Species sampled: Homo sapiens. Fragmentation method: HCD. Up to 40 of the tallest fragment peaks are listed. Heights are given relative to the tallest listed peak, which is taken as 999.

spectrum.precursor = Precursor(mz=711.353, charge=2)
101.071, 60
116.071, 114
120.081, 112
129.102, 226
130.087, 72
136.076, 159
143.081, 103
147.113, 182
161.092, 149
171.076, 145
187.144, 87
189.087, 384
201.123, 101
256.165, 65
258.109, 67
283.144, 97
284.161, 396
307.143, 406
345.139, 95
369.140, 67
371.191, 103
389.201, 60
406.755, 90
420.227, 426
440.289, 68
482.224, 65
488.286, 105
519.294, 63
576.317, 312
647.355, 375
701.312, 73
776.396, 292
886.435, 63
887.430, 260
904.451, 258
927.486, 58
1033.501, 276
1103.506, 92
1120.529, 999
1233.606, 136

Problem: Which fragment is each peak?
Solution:
- immonium Q, 101.071
- y1-H2O+, 129.102
- y1-NH3+, 130.087
- y1+, 147.113
- a2+, 161.092
- b2-H2O+, 171.076
- b2+, 189.087
- internal-IS, 201.123
- internal-EQ, 258.109
- b3-H2O+, 284.161
- y2+, 307.143
- internal-SEQ, 345.139
- b4-H2O+, 371.191
- b4+, 389.201
- y3+, 420.227
- y4+, 519.294
- y5+, 576.317
- y6+, 647.355
- y7+, 776.396
- y8-NH3+, 887.430
- y8+, 904.451
- y9+, 1033.501
- y10-NH3+, 1103.506
- y10+, 1120.529
- y11+, 1233.606

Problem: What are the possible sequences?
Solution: STISEQEAGVLC[Carbamidomethyl]K
Probability correct: 0.99
Next best: none found

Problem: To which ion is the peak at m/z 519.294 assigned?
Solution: mz=519.294; ion=y4+; description=the last 4 residues (VLCK), charge 1+

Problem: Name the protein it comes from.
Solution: B-cell linker protein (BLNK, Q8WV28), residues 332 to 344.

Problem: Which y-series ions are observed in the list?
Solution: y1, y2, y3, y4, y5, y6, y7, y8, y9, y10 and y11.

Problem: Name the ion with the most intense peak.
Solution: The peak at m/z 1120.529 is y10+: the last 10 residues (SEQEAGVLCK), charge 1+.